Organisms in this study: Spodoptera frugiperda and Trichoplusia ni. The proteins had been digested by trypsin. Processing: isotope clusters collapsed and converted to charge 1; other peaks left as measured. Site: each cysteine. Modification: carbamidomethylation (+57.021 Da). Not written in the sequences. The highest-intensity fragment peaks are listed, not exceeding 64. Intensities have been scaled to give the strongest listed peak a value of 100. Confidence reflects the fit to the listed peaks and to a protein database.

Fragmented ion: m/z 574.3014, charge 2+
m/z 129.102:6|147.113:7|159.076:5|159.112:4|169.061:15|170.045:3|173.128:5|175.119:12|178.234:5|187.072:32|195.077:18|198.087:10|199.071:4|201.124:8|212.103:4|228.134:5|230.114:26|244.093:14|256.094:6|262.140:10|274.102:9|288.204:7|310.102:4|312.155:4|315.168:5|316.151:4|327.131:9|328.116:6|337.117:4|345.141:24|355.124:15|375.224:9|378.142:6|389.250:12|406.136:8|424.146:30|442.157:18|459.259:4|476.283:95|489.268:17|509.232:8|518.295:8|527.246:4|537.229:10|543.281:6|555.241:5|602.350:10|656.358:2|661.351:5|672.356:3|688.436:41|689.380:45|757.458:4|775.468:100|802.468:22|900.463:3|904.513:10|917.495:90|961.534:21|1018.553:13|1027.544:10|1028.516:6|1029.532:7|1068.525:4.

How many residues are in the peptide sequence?
It contains 11 residues.

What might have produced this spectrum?
EGGESLVSTLR, 99%

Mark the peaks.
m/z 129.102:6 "unknown"|147.113:7 "unknown"|159.076:5 "a(2)"|159.112:4 "unknown"|169.061:15 "b(2)-H2O"|170.045:3 "unknown"|173.128:5 "int SL-CO"|175.119:12 "y(1)"|178.234:5 "unknown"|187.072:32 "b(2)"|195.077:18 "unknown"|198.087:10 "unknown"|199.071:4 "unknown"|201.124:8 "int SL"|212.103:4 "unknown"|228.134:5 "unknown"|230.114:26 "unknown"|244.093:14 "b(3)"|256.094:6 "int GES-H2O"|262.140:10 "unknown"|274.102:9 "int GES"|288.204:7 "y(2)"|310.102:4 "unknown"|312.155:4 "unknown"|315.168:5 "unknown"|316.151:4 "unknown"|327.131:9 "unknown"|328.116:6 "unknown"|337.117:4 "unknown"|345.141:24 "unknown"|355.124:15 "b(4)-H2O"|375.224:9 "unknown"|378.142:6 "unknown"|389.250:12 "y(3)"|406.136:8 "unknown"|424.146:30 "unknown"|442.157:18 "b(5)-H2O"|459.259:4 "y(4)-NH3"|476.283:95 "y(4)"|489.268:17 "unknown"|509.232:8 "unknown"|518.295:8 "unknown"|527.246:4 "unknown"|537.229:10 "unknown"|543.281:6 "unknown"|555.241:5 "b(6)-H2O"|602.350:10 "unknown"|656.358:2 "unknown"|661.351:5 "unknown"|672.356:3 "unknown"|688.436:41 "y(6)"|689.380:45 "unknown"|757.458:4 "y(7)-H2O"|775.468:100 "y(7)"|802.468:22 "unknown"|900.463:3 "unknown"|904.513:10 "y(8)"|917.495:90 "unknown"|961.534:21 "y(9)"|1018.553:13 "y(10)"|1027.544:10 "unknown"|1028.516:6 "unknown"|1029.532:7 "unknown"|1068.525:4 "unknown".

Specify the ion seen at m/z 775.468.
The peak at m/z 775.468 comes from y(7), that is, the last 7 residues (SLVSTLR), charge 1+.